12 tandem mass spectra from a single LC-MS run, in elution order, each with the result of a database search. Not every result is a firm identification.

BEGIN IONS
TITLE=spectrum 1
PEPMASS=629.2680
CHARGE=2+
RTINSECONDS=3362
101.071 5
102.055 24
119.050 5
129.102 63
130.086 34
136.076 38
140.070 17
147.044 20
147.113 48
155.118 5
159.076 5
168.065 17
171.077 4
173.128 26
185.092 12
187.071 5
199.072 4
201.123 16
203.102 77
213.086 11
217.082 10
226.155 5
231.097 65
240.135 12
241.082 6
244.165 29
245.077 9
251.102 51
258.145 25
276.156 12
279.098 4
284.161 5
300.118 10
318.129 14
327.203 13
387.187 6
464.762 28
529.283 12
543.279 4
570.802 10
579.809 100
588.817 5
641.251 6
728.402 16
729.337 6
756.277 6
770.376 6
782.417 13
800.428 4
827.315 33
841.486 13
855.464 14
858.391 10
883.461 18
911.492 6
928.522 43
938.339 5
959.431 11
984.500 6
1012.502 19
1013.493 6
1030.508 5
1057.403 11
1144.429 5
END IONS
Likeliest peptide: LSTEADTDT[Phospho]PK [0.90]; or LSTEADT[Phospho]DTPK [0.05]
The peaks do not settle the modification site.
Peak labels under the best match: imm E (102.055), y1-H2O (129.102), y1-NH3 (130.086), y1 (147.113), a2 (173.128), b2 (201.123), y2-H2O (226.155), y2 (244.165), b3-H2O (284.161), STE-H2O internal (300.118), STE internal (318.129), y3-H3PO4 (327.203), y5-H3PO4 (543.279), y5 (641.251), y7-H3PO4 (729.337), y6 (756.277), y7 (827.315), y8-H2O (938.339), y9-H3PO4 (959.431), y9 (1057.403), y10 (1144.429)

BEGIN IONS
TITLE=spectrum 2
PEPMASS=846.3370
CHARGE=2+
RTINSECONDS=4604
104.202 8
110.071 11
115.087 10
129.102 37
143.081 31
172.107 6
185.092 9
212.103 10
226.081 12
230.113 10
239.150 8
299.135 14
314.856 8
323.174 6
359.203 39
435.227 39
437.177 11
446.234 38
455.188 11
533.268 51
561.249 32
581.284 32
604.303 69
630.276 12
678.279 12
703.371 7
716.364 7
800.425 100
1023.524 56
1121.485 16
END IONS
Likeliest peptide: AASSSS[Phospho]PGS[Phospho]PVASSPSR [0.70]; or AASS[Phospho]SSPGS[Phospho]PVASSPSR [0.10]; or AASSS[Phospho]SPGS[Phospho]PVASSPSR [0.10]
The peaks do not settle the modification site.
Peak labels under the best match: a2 (115.087), b2 (143.081), SP internal (185.092), b3-H2O (212.103), b3 (230.113), b4-H2O (299.135), y3 (359.203), y9-H3PO4^2+ (435.227), y4 (446.234), y5 (533.268), y11^2+ (561.249), y6 (604.303), y7 (703.371), y8 (800.425), y11-H3PO4 (1023.524), y11 (1121.485)

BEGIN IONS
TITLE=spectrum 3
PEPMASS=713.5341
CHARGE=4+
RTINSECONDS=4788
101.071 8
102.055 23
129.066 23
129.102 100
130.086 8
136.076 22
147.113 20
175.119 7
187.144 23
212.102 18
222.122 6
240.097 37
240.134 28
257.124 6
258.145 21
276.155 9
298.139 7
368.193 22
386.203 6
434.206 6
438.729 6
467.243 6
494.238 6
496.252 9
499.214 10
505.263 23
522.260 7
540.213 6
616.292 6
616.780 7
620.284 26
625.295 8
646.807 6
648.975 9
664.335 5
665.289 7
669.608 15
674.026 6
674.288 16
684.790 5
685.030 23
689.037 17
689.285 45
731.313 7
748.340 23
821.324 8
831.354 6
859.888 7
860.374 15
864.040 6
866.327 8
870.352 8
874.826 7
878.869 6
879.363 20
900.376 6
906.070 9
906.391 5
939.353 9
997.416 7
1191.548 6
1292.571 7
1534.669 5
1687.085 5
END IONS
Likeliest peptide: S[Phospho]QKQEEENPAEET[Phospho]GEEKQDTQEK [0.90]
Peak labels: imm Q (101.071), imm E (102.055), y1-H2O (129.102), y1-NH3 (130.086), y1 (147.113), y2-H2O (258.145), y2 (276.155), PAE internal (298.139), y3-H2O (386.203), y7^2+ (438.729), y8-H2O^2+ (494.238), y4 (505.263), y5 (620.284), precursor-H3PO4^4+ (689.037), precursor-H3PO4^4+ M+1 (689.285), y6-NH3 (731.313), y6 (748.340), b15-H3PO4^2+ (874.826), b7 (939.353), y10 (1191.548)

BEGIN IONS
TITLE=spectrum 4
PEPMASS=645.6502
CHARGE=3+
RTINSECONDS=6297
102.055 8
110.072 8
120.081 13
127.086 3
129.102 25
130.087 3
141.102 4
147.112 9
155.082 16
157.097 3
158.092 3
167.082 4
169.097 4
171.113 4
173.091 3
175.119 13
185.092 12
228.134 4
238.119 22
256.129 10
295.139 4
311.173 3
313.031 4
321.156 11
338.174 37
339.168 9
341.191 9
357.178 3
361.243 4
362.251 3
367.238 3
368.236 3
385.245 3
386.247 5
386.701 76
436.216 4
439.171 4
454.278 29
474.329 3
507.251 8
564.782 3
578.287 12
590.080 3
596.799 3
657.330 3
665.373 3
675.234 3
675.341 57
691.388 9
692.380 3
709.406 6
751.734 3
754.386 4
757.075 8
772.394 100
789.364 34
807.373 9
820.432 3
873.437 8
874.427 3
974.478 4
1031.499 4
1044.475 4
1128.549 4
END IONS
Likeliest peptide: TRT[Phospho]LPGTPGTTPPAASSSR [0.55]; or T[Phospho]RTLPGTPGTTPPAASSSR [0.40]
The peaks do not settle the modification site.
Peak labels under the best match: PG-CO internal (127.086), PA-CO internal (141.102), PG internal (155.082), y1-NH3 (158.092), PA internal (169.097), y1 (175.119), PGT-H2O internal (238.119), PGT internal (256.129), y7^2+ (338.174), b3-H3PO4 (341.191), TPGT internal (357.178), y8^2+ (386.701), y4 (436.216), b3 (439.171), b4-H3PO4 (454.278), y5 (507.251), y12^2+ (564.782), y6 (578.287), y7-H2O (657.330), y7 (675.341), b7-H3PO4 (709.406), y8-H2O (754.386), y8 (772.394), b7-H2O (789.364), b7 (807.373), y9 (873.437), y10 (974.478), y11 (1031.499), b10-H2O (1044.475), y12 (1128.549)

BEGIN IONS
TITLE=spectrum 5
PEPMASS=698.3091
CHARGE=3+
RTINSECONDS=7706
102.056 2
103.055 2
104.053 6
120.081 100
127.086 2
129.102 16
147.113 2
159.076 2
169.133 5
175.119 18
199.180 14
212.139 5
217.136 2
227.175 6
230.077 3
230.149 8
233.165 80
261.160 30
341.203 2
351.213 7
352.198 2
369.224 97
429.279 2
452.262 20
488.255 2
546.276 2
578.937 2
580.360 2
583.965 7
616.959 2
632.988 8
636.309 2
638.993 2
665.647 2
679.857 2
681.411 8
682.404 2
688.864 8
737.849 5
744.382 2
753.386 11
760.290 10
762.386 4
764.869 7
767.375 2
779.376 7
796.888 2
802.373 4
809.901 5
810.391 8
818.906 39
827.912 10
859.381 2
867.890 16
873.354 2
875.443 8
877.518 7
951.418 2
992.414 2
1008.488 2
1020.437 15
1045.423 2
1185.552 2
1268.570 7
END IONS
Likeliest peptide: FLMEC[Carbamidomethyl]RNS[Phospho]PVTKT[Phospho]PPR [0.98]
Peak labels: imm E (102.056), imm M (104.053), imm F (120.081), y1 (175.119), TK-H2O internal (212.139), TK internal (230.149), a2 (233.165), b2 (261.160), y6-H3PO4^2+ (341.203), y3-H2O (351.213), y3-NH3 (352.198), y3 (369.224), y4-H3PO4 (452.262), y8^2+ (488.255), y5-H3PO4 (580.360), precursor-H3PO4^3+ (665.647), y12-H3PO4^2+ (737.849), y6 (779.376), y13-H3PO4^2+ (802.373), y14-H3PO4^2+ (867.890), y8-H3PO4 (877.518), b7 (951.418), b8-H3PO4 (1020.437)

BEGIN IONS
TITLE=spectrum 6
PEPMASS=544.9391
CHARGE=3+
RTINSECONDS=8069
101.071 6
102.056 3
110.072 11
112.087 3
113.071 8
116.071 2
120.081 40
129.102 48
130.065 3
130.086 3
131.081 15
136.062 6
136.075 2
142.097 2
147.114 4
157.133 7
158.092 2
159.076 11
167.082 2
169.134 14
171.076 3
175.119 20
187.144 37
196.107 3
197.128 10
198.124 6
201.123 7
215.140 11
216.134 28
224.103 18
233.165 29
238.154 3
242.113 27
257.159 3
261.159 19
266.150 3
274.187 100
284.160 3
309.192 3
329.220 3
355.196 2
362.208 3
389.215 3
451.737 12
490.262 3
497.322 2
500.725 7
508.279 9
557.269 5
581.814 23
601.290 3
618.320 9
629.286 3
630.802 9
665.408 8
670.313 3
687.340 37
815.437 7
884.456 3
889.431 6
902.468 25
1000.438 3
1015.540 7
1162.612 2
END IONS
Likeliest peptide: ASTIFLSKS[Phospho]QTDVR [0.90]; or ASTIFLS[Phospho]KSQTDVR [0.10]
The peaks do not settle the modification site.
Peak labels under the best match: imm Q (101.071), imm R-NH3 (112.087), imm F (120.081), a2 (131.081), y1-NH3 (158.092), b2 (159.076), y1 (175.119), TI-CO internal (187.144), TI-H2O internal (197.128), SK-H2O internal (198.124), LS internal (201.123), TI internal (215.140), SK internal (216.134), IF-CO internal (233.165), b3-H2O (242.113), y2-NH3 (257.159), IF internal (261.159), y2 (274.187), LSK internal (329.220), b4-H2O (355.196), TIF internal (362.208), y3 (389.215), y8-H3PO4^2+ (451.737), y4 (490.262), y8^2+ (500.725), y9-H3PO4^2+ (508.279), y9^2+ (557.269), y10-H3PO4^2+ (581.814), y5-NH3 (601.290), y5 (618.320), y10^2+ (630.802), y11^2+ (687.340), y7-H3PO4 (815.437), y8-H3PO4 (902.468), y8 (1000.438), y10-H3PO4 (1162.612)

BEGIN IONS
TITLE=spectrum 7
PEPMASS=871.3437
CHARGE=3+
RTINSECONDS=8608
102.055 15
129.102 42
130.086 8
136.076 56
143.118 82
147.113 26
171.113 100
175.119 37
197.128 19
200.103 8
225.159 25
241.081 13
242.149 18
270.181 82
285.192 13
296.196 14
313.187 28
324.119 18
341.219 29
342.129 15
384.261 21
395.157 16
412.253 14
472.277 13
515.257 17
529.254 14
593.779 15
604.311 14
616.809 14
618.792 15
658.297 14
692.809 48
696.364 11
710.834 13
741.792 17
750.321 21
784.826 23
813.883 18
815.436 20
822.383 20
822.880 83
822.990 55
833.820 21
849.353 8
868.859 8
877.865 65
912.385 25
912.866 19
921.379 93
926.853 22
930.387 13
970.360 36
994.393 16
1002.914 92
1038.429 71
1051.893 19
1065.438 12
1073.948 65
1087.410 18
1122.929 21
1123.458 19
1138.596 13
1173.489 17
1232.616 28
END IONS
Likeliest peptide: GLVAAYSGES[Phospho]DS[Phospho]EEEQERGGPER [0.98]
Peak labels: imm E (102.055), imm Y (136.076), a2 (143.118), b2 (171.113), y1 (175.119), VAA internal (242.149), b3 (270.181), b4 (341.219), a5 (384.261), b5 (412.253), y5 (515.257), y9^2+ (529.254), y10^2+ (593.779), y11^2+ (658.297), y12-H3PO4^2+ (692.809), y12^2+ (741.792), y13-H3PO4^2+ (750.321), y14-H3PO4^2+ (833.820), y16-H3PO4^2+ (926.853), y17-H3PO4^2+ (970.360), y18-H3PO4^2+ (1051.893), y19-H3PO4^2+ (1087.410), y20-H3PO4^2+ (1122.929)

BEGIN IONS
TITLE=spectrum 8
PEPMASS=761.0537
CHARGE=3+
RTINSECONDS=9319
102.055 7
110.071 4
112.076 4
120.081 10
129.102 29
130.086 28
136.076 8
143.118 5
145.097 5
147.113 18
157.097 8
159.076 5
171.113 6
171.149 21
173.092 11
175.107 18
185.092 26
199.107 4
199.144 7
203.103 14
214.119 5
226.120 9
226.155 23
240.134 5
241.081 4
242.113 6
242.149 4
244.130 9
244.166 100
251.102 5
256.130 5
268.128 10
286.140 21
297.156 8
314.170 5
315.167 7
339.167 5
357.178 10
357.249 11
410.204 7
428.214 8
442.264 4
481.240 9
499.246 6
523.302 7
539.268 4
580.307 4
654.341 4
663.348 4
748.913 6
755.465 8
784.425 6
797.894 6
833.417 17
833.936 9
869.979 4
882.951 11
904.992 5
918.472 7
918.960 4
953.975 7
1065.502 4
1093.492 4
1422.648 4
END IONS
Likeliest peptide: TTTAAAVASTGPSSRS[Phospho]PSTLLPK [0.45]; or TTTAAAVAS[Phospho]TGPSSRSPSTLLPK [0.15]; or TTTAAAVASTGPSS[Phospho]RSPSTLLPK [0.10]; or TTTAAAVASTGPS[Phospho]SRSPSTLLPK [0.10]
The peaks do not settle the modification site.
Peak labels under the best match: y1-H2O (129.102), y1-NH3 (130.086), AV-CO internal (143.118), TA-CO internal (145.097), y1 (147.113), AS internal (159.076), AV internal (171.113), TA internal (173.092), a2 (175.107), b2-H2O (185.092), b2 (203.103), AAA internal (214.119), TAA-H2O internal (226.120), y2-H2O (226.155), GPS internal (242.113), AAV internal (242.149), TAA internal (244.130), y2 (244.166), TGP internal (256.130), b3-H2O (286.140), TAAA internal (315.167), b4-H2O (357.178), y3 (357.249), b5-H2O (428.214), b6-H2O (499.246), y15-H3PO4^2+ (748.913), y7 (755.465), y16-H3PO4^2+ (784.425), y15^2+ (797.894), y16^2+ (833.417), y17^2+ (882.951), y19-H3PO4^2+ (904.992), y18^2+ (918.472), y19^2+ (953.975)

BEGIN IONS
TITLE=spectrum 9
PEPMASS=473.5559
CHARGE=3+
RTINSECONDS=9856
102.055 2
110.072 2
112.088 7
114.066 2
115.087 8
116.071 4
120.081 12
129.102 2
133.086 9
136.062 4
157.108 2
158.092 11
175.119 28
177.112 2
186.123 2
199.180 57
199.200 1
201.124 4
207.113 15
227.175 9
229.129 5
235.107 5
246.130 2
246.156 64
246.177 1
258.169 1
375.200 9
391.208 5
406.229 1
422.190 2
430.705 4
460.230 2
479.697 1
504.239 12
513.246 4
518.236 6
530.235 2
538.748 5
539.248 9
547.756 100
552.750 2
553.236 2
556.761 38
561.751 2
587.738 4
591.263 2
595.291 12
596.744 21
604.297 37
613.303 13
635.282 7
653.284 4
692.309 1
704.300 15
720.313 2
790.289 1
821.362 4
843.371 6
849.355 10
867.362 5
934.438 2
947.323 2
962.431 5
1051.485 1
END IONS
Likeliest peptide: LLSFRS[Phospho]MEEAR [0.90]; or LLS[Phospho]FRSMEEAR [0.05]
The peaks do not settle the modification site.
Peak labels under the best match: imm E (102.055), imm R-NH3 (112.088), imm F (120.081), y1-H2O (157.108), y1-NH3 (158.092), y1 (175.119), a2 (199.180), LS internal (201.124), SF-CO internal (207.113), b2 (227.175), y2-NH3 (229.129), SF internal (235.107), y2 (246.156), y3 (375.200), SFR internal (391.208), y7-H3PO4^2+ (430.705), y7^2+ (479.697), y4 (504.239), y9-H3PO4^2+ (547.756), y9-H2O^2+ (587.738), y9^2+ (596.744), y10-H3PO4^2+ (604.297), y5 (635.282), y10^2+ (653.284), y6-H3PO4 (704.300)

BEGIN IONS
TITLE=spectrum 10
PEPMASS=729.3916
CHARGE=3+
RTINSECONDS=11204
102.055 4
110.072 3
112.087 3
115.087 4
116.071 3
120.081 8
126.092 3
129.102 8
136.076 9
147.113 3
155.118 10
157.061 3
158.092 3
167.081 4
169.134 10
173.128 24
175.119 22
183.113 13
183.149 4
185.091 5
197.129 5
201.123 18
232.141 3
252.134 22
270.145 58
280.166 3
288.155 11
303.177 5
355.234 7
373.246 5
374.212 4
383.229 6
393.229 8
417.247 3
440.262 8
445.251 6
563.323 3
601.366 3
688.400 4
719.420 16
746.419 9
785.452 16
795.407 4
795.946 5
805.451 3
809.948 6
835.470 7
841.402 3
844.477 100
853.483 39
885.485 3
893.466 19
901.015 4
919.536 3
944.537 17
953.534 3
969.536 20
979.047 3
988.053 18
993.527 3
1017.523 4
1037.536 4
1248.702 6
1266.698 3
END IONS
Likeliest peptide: ISSLPVSRPIS[Phospho]PSPSAILER [0.80]; or ISSLPVS[Phospho]RPISPSPSAILER [0.15]
The peaks do not settle the modification site.
Peak labels under the best match: imm E (102.055), imm R-NH3 (112.087), y1-NH3 (158.092), PS-H2O internal (167.081), PV-CO internal (169.134), a2 (173.128), y1 (175.119), b2-H2O (183.113), PS internal (185.091), PV internal (197.129), b2 (201.123), b3-H2O (270.145), b3 (288.155), b4-H2O (383.229), y7^2+ (393.229), y3 (417.247), PVSR internal (440.262), y5 (601.366), y6 (688.400), y14-H3PO4^2+ (746.419), y7 (785.452), y14^2+ (795.407), y15-H3PO4^2+ (795.946), y16-H3PO4^2+ (844.477), y16^2+ (893.466), y17-H3PO4^2+ (901.015), b9-H2O (919.536), y18-H3PO4^2+ (944.537), y9 (969.536), y19-H3PO4^2+ (988.053), y18^2+ (993.527), y12-H3PO4 (1248.702)

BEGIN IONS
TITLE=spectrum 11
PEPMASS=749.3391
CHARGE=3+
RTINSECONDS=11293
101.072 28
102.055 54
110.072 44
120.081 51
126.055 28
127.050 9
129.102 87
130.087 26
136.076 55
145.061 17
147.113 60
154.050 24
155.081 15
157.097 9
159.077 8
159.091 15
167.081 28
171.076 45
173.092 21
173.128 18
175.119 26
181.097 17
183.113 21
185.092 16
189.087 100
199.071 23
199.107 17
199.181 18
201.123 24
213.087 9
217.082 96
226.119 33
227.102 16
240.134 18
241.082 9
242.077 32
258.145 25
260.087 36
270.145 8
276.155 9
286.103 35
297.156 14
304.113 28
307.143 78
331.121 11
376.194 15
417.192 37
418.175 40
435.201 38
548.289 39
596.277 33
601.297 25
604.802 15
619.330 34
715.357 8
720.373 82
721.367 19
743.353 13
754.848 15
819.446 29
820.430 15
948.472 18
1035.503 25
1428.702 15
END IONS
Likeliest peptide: SESTDSLGGLS[Phospho]PSEVTAIQC[Carbamidomethyl]K [0.95]
Peak labels: imm Q (101.072), imm E (102.055), y1-H2O (129.102), y1-NH3 (130.087), y1 (147.113), TA-H2O internal (155.081), PS-CO internal (157.097), PS-H2O internal (167.081), TA internal (173.092), SL-CO internal (173.128), SL-H2O internal (183.113), PS internal (185.092), a2 (189.087), b2-H2O (199.071), SL internal (201.123), b2 (217.082), SLG-H2O internal (240.134), SLG internal (258.145), b3-H2O (286.103), b3 (304.113), y2 (307.143), y3-H2O (417.192), y3-NH3 (418.175), y3 (435.201), y4 (548.289), y11-H3PO4^2+ (601.297), y5 (619.330), y6 (720.373), y14-H2O^2+ (754.848), y7 (819.446), y8 (948.472), y9 (1035.503), y14-H3PO4 (1428.702)

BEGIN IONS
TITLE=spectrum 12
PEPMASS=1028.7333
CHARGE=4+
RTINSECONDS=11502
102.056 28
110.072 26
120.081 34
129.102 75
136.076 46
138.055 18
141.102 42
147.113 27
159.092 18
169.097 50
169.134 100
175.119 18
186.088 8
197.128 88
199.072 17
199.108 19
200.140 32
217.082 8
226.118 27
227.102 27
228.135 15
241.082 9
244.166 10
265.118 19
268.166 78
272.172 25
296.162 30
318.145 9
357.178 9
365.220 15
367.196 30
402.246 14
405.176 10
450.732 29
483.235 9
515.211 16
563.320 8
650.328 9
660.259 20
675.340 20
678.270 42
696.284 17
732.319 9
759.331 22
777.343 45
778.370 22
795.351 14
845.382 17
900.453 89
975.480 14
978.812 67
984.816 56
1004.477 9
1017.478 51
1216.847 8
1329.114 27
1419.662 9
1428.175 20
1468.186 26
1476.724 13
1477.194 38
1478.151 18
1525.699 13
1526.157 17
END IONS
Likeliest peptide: GSESATYVPVAPPT[Phospho]PAWQPEIKPEPAWHDQDETSSVK [0.50]
Peak labels: imm E (102.056), imm H (110.072), y1-H2O (129.102), imm Y (136.076), y1 (147.113), imm W (159.092), PVA internal (268.166), PVAP internal (365.220), PAWQ internal (483.235), b6-H2O (515.211), y6 (650.328), b7-H2O (678.270), b7 (696.284), b8-H2O (777.343), b8 (795.351), y26^3+ (1017.478), y25-H3PO4^2+ (1428.175), y26-H3PO4^2+ (1476.724), y26^2+ (1525.699)

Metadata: The sample is from Homo sapiens. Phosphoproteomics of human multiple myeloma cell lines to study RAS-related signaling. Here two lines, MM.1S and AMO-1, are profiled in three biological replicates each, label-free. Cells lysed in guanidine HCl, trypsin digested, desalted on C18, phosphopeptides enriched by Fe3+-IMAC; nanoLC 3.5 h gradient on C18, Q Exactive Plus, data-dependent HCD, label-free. The sample: health: multiple myeloma; strain: AMO-1; extract: phosphopeptide enrichment (Fe3+-IMAC). Cleaved with trypsin. Which instrument and fragmentation? Q Exactive Plus and HCD.